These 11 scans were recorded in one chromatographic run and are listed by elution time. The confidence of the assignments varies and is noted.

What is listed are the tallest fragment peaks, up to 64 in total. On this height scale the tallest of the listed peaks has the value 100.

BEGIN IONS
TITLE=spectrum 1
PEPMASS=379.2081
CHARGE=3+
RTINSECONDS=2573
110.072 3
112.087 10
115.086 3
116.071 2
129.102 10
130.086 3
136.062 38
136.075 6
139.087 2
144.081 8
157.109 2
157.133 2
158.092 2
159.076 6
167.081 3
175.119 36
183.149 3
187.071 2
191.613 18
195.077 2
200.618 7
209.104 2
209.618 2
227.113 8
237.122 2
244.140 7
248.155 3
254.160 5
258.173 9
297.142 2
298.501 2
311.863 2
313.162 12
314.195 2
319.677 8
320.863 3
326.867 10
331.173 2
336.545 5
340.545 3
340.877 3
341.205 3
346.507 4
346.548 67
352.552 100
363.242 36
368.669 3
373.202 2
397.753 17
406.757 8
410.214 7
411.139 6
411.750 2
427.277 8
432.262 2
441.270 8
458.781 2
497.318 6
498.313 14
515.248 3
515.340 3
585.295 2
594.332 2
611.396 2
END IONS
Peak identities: immonium R-NH3 112.087, y1-H2O+ 157.109, y1-NH3+ 158.092, y1+ 175.119, b2-NH3+ 227.113, b2+ 244.140, y4++ 258.173, b3-H3PO4+ 313.162, y2-NH3+ 314.195, precursor-H3PO4+++ 346.548, y6++ 363.242, precursor-H2O+++ 373.202, y7-H3PO4++ 397.753, b4-H3PO4+ 410.214, b3+ 411.139, y3-NH3+ 427.277, b8-H3PO4++ 432.262, y4-NH3+ 498.313, y4+ 515.340, b6-H3PO4+ 594.332, y5-NH3+ 611.396
What it could be: {"SRS[+79.9663]PLAIRR": 0.99}
Calculated monoisotopic mass: 1134.6023 Da
Source protein: Serine/arginine repetitive matrix protein 2 (SRRM2, Q9UQ35)
Precursor neutral mass: 1134.602 Da

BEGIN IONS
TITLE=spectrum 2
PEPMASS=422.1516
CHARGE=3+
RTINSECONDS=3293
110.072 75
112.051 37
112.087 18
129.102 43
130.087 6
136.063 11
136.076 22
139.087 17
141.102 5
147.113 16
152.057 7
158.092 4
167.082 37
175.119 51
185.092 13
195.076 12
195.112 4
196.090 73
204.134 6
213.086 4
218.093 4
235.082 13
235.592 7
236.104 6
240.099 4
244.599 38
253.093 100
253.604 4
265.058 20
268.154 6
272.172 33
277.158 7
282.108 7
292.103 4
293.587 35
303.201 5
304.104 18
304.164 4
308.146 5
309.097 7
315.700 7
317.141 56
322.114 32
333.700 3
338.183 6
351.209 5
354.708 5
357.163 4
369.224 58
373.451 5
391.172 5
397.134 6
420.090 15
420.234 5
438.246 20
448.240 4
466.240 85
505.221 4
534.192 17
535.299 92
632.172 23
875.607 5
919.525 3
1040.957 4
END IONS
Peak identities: immonium H 110.072, immonium R-NH3 112.087, y1-NH3+ 158.092, y1+ 175.119, int(PD-CO) 185.092, int(PP) 195.112, int(PD) 213.086, b2-H2O+ 235.082, b2+ 253.093, int(S[+79.9663]P) 265.058, y5-H3PO4++ 268.154, y2+ 272.172, y5++ 317.141, b3-H3PO4+ 322.114, y3+ 369.224, b3+ 420.090, y4-H3PO4+ 438.246, b5-H3PO4+ 534.192, y5-H3PO4+ 535.299, b5+ 632.172
What it could be: {"HDS[+79.9663]PDPS[+79.9663]PPR": 0.99}
Calculated monoisotopic mass: 1263.4322 Da
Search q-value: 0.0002
Source protein: BUD13 homolog (BUD13, Q9BRD0)
Precursor neutral mass: 1263.433 Da

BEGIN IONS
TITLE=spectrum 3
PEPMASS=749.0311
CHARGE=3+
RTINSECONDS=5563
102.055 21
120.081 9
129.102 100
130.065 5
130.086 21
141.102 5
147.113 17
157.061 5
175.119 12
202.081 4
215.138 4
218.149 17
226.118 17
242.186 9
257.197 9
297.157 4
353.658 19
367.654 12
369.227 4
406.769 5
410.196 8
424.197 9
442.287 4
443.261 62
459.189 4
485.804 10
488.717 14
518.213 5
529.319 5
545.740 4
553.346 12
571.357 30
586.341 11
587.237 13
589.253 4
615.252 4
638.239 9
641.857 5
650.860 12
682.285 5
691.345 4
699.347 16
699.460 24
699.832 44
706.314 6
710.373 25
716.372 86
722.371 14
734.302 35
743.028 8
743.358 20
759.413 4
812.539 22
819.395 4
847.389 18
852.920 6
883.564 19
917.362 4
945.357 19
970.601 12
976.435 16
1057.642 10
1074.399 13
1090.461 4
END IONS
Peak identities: immonium E 102.055, immonium F 120.081, y1-H2O+ 129.102, y1-NH3+ 130.086, y1+ 147.113, int(NS) 202.081, y2+ 218.149, int(PQ) 226.118, int(LK) 242.186, int(KK) 257.197, b6-H3PO4++ 367.654, y7++ 406.769, b7-H3PO4++ 424.197, y8++ 442.287, y4+ 443.261, y9++ 485.804, b8-H3PO4++ 488.717, b4+ 518.213, y10++ 529.319, b9-H3PO4++ 545.740, y5+ 571.357, y11++ 586.341, b5-H3PO4+ 587.237, b10-H3PO4++ 589.253, b10++ 638.239, y12-H2O++ 641.857, y12++ 650.860, y6+ 699.460, precursor-H3PO4+++ 716.372, b6-H3PO4+ 734.302, precursor-H2O+++ 743.028, precursor-NH3+++ 743.358, y7+ 812.539, b7-H3PO4+ 847.389, b15-H3PO4++ 852.920, y8+ 883.564, a7+ 917.362, b7+ 945.357, y9+ 970.601, b8-H3PO4+ 976.435, y10+ 1057.642, b8+ 1074.399, b9-H3PO4+ 1090.461
What it could be: {"SRC[+57.0215]NS[+79.9663]FIENSSALKKPQAK": 0.95}
Calculated monoisotopic mass: 2244.0722 Da
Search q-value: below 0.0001
Source protein: Rho family-interacting cell polarization regulator 2 (RIPOR2, Q9Y4F9)
Precursor neutral mass: 2244.071 Da

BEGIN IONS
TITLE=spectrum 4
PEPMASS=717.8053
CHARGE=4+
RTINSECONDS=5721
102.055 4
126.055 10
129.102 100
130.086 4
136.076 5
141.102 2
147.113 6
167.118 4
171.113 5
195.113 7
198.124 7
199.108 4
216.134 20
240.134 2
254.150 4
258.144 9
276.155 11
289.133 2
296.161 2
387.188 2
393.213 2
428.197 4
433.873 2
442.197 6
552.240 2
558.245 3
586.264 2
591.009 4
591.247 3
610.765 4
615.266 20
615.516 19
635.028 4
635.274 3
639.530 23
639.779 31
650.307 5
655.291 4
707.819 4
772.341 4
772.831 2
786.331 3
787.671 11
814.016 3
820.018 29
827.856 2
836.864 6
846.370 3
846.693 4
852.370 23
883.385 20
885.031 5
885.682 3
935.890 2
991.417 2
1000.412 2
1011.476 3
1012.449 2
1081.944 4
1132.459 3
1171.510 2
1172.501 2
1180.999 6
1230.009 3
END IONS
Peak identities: immonium E 102.055, y1-H2O+ 129.102, y1-NH3+ 130.086, immonium Y 136.076, y1+ 147.113, b2-H2O+ 198.124, b2-NH3+ 199.108, b2+ 216.134, b5++ 254.150, y2-H2O+ 258.144, y2+ 276.155, b3-NH3+ 296.161, y3-H2O+ 387.188, b4-NH3+ 393.213, y10+++ 433.873, y7++ 442.197, y13+++ 558.245, y9++ 586.264, y10++ 650.307, y5+ 655.291, y11++ 707.819, y12++ 772.341, y6+ 786.331, y13-H2O++ 827.856, y13++ 836.864, y7+ 883.385, y21+++ 885.031, y15-H3PO4++ 935.890, y16-H3PO4++ 1000.412, y8+ 1011.476, y17-H3PO4++ 1081.944, y9+ 1171.510, y19-H3PO4++ 1180.999
What it could be: {"SKPPPTYES[+79.9663]EEEDKC[+57.0215]KPMSYEEK": 0.98}
Calculated monoisotopic mass: 2867.1919 Da
Source protein: Bromodomain-containing protein 4 (BRD4, O60885)
Precursor neutral mass: 2867.192 Da

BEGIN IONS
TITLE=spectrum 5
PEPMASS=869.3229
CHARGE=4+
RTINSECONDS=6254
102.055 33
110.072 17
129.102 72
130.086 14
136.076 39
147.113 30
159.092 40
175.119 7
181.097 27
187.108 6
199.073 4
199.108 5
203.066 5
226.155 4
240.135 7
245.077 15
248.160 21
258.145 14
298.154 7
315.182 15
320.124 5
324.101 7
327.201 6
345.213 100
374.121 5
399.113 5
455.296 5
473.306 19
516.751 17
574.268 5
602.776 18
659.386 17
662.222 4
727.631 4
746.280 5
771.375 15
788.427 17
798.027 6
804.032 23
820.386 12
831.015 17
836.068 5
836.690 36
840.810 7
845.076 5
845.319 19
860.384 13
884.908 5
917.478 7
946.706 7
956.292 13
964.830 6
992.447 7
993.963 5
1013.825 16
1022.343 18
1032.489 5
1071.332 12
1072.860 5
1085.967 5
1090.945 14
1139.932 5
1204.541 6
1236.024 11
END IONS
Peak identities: immonium E 102.055, immonium H 110.072, y1-H2O+ 129.102, y1-NH3+ 130.086, immonium Y 136.076, y1+ 147.113, immonium W 159.092, int(PT-H2O) 181.097, int(SV) 187.108, int(PT) 199.108, int(KP) 226.155, int(ED) 245.077, y2+ 248.160, int(WK) 315.182, b2+ 324.101, y3-H2O+ 327.201, y3+ 345.213, int(DEE) 374.121, y4-H2O+ 455.296, y4+ 473.306, y8++ 516.751, y9++ 574.268, y10++ 602.776, y5+ 659.386, b10++ 662.222, y6+ 788.427, b7-H3PO4+ 845.319, y7+ 917.478, b17-H3PO4++ 964.830, b17++ 1013.825, b18-H3PO4++ 1022.343, y8+ 1032.489, b18++ 1071.332, y10+ 1204.541
What it could be: {"YC[+57.0215]S[+79.9663]EHSVNEHEDGDGDDDEGDDEEWKPTK": 0.50, "YC[+57.0215]SEHS[+79.9663]VNEHEDGDGDDDEGDDEEWKPTK": 0.45}
The peaks do not settle the modification site.
Source protein: Chromosome-associated kinesin KIF4A (KIF4A, O95239)
Precursor neutral mass: 3473.262 Da

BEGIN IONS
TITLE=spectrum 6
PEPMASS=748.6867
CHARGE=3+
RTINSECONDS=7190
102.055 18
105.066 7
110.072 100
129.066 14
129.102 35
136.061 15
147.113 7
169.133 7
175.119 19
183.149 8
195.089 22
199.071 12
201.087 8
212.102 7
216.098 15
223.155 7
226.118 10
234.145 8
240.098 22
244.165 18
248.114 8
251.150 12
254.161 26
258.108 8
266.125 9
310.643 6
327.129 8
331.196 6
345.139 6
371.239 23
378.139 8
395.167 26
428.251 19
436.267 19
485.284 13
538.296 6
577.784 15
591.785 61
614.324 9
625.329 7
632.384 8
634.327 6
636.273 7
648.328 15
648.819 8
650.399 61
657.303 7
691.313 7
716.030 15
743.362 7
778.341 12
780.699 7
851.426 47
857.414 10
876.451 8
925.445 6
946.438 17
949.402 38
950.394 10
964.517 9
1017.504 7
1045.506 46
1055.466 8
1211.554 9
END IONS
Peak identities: immonium E 102.055, immonium H 110.072, int(GA) 129.066, y1-H2O+ 129.102, y1+ 147.113, b2+ 195.089, int(AE) 201.087, int(HL-CO) 223.155, int(PQ) 226.118, int(GAE-H2O) 240.098, y2+ 244.165, b3-H2O+ 248.114, int(HL) 251.150, int(GAE) 258.108, b3+ 266.125, b6++ 310.643, b4+ 395.167, y5-H3PO4+ 538.296, b12++ 591.785, y6-H3PO4+ 625.329, y5+ 636.273, b13++ 648.328, b7+ 691.313, precursor-H3PO4+++ 716.030, b8+ 778.341, y8-H3PO4+ 851.426, y17-H3PO4++ 876.451, y17++ 925.445, b10+ 946.438, y8+ 949.402, y9-H3PO4+ 964.517, a11+ 1017.504, b11+ 1045.506
What it could be: {"HGAEPQASPAVHLPESPQS[+79.9663]PK": 0.60, "HGAEPQASPAVHLPES[+79.9663]PQSPK": 0.35}
The peaks do not settle the modification site.
Source protein: AT-rich interactive domain-containing protein 5A (ARID5A, Q03989)
Precursor neutral mass: 2243.038 Da

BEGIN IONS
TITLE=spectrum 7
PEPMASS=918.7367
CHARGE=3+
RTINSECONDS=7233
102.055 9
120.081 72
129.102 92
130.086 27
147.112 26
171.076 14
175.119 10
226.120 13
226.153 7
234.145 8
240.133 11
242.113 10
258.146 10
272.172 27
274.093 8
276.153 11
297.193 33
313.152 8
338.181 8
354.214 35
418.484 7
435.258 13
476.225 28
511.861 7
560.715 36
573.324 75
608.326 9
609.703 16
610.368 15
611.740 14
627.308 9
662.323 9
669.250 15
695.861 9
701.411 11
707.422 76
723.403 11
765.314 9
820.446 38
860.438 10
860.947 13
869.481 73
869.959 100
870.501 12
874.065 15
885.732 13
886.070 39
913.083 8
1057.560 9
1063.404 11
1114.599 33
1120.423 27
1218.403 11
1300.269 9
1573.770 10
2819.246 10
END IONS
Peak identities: immonium E 102.055, immonium F 120.081, y1-H2O+ 129.102, y1-NH3+ 130.086, y1+ 147.112, y2-H2O+ 258.146, y2+ 276.153, int(PAK) 297.193, y8++ 435.258, b4+ 476.225, b11-H3PO4++ 560.715, y5+ 573.324, y12++ 608.326, b11++ 609.703, y6+ 701.411, b7+ 765.314, precursor-H3PO4+++ 886.070, b10-H3PO4+ 1063.404, y11+ 1114.599, b11-H3PO4+ 1120.423, b11+ 1218.403
What it could be: {"RFGDSSDS[+79.9663]DNGFSSTGSTPAKPTVEK": 0.80}
Precursor neutral mass: 2753.188 Da

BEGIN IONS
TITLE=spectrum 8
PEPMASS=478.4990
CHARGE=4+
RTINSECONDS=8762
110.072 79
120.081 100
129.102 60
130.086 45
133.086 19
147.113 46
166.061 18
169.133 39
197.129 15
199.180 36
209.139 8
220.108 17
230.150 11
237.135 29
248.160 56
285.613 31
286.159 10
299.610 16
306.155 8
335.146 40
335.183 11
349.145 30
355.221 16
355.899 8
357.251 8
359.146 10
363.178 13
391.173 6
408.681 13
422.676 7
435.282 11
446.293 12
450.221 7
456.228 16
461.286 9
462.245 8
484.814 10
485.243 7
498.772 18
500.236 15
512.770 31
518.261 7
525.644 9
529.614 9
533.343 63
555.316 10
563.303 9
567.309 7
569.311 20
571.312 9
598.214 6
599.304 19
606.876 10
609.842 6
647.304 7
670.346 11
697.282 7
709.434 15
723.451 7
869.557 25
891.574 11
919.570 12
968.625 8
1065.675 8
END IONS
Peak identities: immonium H 110.072, immonium F 120.081, y1-H2O+ 129.102, y1-NH3+ 130.086, y1+ 147.113, a2+ 199.180, y2-H2O+ 230.150, y2+ 248.160, y4+ 450.221, y8-NH3++ 456.228, y5+ 563.303, b10-H3PO4++ 569.311
What it could be: {"LLGTRKS[+79.9663]FDHLISDTK": 0.65, "LLGT[+79.9663]RKSFDHLISDTK": 0.25}
The peaks do not settle the modification site.
Source protein: Neurofibromin (NF1, P21359)
Precursor neutral mass: 1909.967 Da

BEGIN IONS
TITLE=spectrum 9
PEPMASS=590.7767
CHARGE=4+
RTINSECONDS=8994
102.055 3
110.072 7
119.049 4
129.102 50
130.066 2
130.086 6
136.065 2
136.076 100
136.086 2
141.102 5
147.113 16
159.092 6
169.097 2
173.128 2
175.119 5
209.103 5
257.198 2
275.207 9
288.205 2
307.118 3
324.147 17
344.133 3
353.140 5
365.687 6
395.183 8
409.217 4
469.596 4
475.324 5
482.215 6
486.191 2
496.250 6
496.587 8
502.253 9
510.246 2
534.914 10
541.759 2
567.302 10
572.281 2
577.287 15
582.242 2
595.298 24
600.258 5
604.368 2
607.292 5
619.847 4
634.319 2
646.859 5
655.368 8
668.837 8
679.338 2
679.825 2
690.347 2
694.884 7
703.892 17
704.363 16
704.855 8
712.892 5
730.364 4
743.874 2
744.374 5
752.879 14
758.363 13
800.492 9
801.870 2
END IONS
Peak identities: immonium E 102.055, immonium H 110.072, y1-H2O+ 129.102, y1-NH3+ 130.086, immonium Y 136.076, int(PA-CO) 141.102, y1+ 147.113, immonium W 159.092, int(PA) 169.097, int(HA) 209.103, y2-H2O+ 257.198, y2+ 275.207, b2+ 324.147, b3+ 395.183, int(HASL) 409.217, y4+ 475.324, b4+ 482.215, y14+++ 534.914, a5+ 567.302, b5-H2O+ 577.287, b5+ 595.298, y5+ 604.368, y11++ 634.319, y12-H3PO4++ 668.837, a6+ 730.364, y14-H3PO4++ 752.879, b6+ 758.363, y7+ 800.492, y14++ 801.870
What it could be: {"WHASLYPAS[+79.9663]GRSS[+79.9663]PVESLKK": 0.55, "WHASLYPASGRS[+79.9663]S[+79.9663]PVESLKK": 0.30, "WHASLYPAS[+79.9663]GRS[+79.9663]SPVESLKK": 0.15}
The peaks do not settle the modification site.
Source protein: Eukaryotic translation initiation factor 4E transporter (EIF4ENIF1, Q9NRA8)
Precursor neutral mass: 2359.078 Da

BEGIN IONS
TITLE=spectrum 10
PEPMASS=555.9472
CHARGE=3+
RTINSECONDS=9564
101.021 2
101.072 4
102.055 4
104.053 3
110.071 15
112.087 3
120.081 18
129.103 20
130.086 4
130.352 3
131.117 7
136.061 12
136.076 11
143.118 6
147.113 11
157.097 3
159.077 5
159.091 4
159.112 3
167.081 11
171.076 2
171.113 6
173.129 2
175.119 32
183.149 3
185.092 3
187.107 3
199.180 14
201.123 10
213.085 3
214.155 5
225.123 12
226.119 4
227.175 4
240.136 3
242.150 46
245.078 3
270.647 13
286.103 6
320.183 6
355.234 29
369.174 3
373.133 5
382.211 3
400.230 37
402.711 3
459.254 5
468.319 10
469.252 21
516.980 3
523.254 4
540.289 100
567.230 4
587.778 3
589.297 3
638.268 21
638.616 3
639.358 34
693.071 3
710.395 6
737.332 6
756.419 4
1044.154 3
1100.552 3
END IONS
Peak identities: immonium Q 101.072, immonium R-NH3 112.087, int(AV-CO) 143.118, int(SA) 159.077, int(AV) 171.113, int(IS-CO) 173.129, y1+ 175.119, int(II-CO) 199.180, int(IS) 201.123, a2+ 214.155, b2-NH3+ 225.123, int(PQ) 226.119, int(II) 227.175, b2+ 242.150, y5-H3PO4++ 270.647, y6-H3PO4++ 320.183, b3+ 355.234, y6++ 369.174, y3+ 400.230, b4+ 468.319, y4-H3PO4+ 469.252, y5-H3PO4+ 540.289, y4+ 567.230, y5+ 638.268, y6-H3PO4+ 639.358, y7-H3PO4+ 710.395, y6+ 737.332
What it could be: {"IQIISTDSAVAS[+79.9663]PQR": 0.99}
Calculated monoisotopic mass: 1664.8135 Da
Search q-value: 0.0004
Source protein: Nuclear receptor subfamily 2 group C member 2 (NR2C2, P49116)
Precursor neutral mass: 1664.820 Da

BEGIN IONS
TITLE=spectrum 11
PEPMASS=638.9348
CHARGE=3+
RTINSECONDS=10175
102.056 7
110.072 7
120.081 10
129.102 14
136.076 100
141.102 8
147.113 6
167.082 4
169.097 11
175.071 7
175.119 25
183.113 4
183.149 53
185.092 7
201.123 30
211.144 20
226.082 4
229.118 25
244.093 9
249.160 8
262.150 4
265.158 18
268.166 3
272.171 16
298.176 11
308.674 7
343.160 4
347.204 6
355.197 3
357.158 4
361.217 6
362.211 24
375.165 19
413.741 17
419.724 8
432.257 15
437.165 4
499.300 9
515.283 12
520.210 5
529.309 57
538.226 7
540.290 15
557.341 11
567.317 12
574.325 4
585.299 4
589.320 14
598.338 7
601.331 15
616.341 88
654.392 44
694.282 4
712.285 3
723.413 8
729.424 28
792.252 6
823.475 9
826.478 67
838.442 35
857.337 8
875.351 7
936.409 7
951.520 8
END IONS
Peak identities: immonium Y 136.076, int(PA-CO) 141.102, int(SP-H2O) 167.082, int(PA) 169.097, b2+ 175.071, y1+ 175.119, int(IS-H2O) 183.113, int(PI-CO) 183.149, int(SP) 185.092, int(IS) 201.123, int(PI) 211.144, b3-H2O+ 244.093, y2+ 262.150, y5++ 265.158, int(PAV) 268.166, int(PIS) 298.176, y6++ 308.674, b4-H2O+ 343.160, int(SPAV) 355.197, y3+ 361.217, y8++ 413.741, y4+ 432.257, y5+ 529.309, y6+ 616.341, y7+ 729.424, y8+ 826.478
What it could be: {"SSSVGSS[+79.9663]S[+79.9663]SYPISPAVSR": 0.10, "SSS[+79.9663]VGSSS[+79.9663]SYPISPAVSR": 0.10, "SSSVGS[+79.9663]SSS[+79.9663]YPISPAVSR": 0.10, "SSSVGS[+79.9663]SS[+79.9663]SYPISPAVSR": 0.10}
The peaks do not settle the modification site.
Precursor neutral mass: 1913.783 Da

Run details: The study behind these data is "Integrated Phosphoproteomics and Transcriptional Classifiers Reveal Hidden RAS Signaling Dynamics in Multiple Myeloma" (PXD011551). Organism: Homo sapiens. Conditions of this sample: health: multiple myeloma; strain: AMO-1; extract: phosphopeptide enrichment (Fe3+-IMAC). Proteolysis: trypsin. How were the spectra acquired? On Q Exactive Plus, using HCD.